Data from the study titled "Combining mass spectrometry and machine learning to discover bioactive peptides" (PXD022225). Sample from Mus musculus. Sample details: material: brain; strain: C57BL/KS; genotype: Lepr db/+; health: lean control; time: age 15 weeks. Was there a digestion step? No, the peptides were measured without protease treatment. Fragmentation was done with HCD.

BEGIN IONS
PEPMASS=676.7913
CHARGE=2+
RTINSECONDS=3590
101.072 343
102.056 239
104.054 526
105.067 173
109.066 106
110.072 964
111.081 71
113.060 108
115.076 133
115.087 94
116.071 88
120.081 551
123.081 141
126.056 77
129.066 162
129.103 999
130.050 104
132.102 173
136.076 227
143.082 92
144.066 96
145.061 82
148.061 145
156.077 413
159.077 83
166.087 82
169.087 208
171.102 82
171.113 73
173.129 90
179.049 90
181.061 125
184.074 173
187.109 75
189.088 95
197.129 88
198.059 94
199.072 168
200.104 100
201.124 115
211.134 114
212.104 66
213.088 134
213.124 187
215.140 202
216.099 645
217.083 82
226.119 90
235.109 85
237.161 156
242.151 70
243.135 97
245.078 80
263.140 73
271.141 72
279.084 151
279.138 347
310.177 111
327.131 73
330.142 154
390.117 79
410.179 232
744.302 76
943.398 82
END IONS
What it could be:
#1 SQNPDMAAQMM[Oxidation]L [90%]
#2 SQNPDMAAQM[Oxidation]ML [10%]
PTMs: oxidation on M11
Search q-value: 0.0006
From protein: Ubiquilin-2 (Ubqln2, Q9QZM0)
Position in protein: 414-425
Neutral mass: 1351.568 Da
Peak annotations for the leading candidate:
y(1)	132.102
y(2)	279.138
y(3)	410.179
b(2)	216.099
b(3)	330.142
b(7)	744.302
b(9)	943.398
y(2)-64	215.140
b(2)-17	199.072
internal AAQ	271.141
internal NPD	327.131
imm Q	101.072
imm M	104.054